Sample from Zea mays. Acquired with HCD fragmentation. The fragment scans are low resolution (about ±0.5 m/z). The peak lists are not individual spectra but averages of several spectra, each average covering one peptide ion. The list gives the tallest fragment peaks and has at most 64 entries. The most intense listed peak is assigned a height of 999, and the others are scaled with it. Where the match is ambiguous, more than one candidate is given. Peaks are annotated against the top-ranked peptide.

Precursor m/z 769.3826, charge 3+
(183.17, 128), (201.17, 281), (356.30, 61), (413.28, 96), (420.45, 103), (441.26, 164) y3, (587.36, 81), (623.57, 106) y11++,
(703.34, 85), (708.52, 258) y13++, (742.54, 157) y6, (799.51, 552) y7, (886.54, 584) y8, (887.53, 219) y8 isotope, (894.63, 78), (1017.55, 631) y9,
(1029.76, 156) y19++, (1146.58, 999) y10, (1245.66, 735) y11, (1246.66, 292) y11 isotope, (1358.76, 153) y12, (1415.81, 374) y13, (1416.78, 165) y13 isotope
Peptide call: TFLSLEEAGLVEMSGLSTHER, firm
Formula: C99H160N26O35S; Monoisotopic mass: 2305.1260 Da; Intensity explained: 86%; Bonds covered: 10 of 20; Residues whose order the peaks leave open: T1-F2, L3-A8, L16-T18, H19-R21